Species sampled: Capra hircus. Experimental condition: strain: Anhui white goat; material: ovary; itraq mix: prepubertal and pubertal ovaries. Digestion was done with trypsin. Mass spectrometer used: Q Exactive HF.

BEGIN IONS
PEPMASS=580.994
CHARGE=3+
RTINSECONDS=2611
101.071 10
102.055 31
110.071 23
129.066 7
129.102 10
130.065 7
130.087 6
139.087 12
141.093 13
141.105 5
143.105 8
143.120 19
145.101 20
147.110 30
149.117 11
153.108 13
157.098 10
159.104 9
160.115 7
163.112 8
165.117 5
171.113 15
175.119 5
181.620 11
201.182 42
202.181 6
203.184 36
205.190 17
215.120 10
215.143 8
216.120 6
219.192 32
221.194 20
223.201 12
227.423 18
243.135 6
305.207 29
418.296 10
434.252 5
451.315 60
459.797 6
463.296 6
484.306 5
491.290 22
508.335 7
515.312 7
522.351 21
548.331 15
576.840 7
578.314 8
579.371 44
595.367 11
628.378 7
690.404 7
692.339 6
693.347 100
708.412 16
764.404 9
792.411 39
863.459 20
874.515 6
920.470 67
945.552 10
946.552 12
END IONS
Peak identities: 451.315: y1; 522.351: y2; 579.371: y3; 708.412: y4; 491.290: b1; 578.314: b2; 693.347: b3; 792.411: b4; 920.470: b6; 690.404: y4-H2O; 463.296: a1; 102.055: imm E; 305.207: whole tag
Assignment: [iTRAQ8plex]-WSDVAGLEGAK[iTRAQ8plex]
Reliability: near certain
Modifications: an iTRAQ 8-plex tag on the N-terminus and an iTRAQ 8-plex tag on K11
Elemental formula: C64[13C]14H125N19[15N]2O23
Monoisotopic mass: 1739.9668 Da
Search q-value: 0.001
From protein: vesicle-fusing ATPase (VPS4B, A0A8C2PLJ1)
Protein's organism: Capra hircus
Precursor neutral mass: 1739.960 Da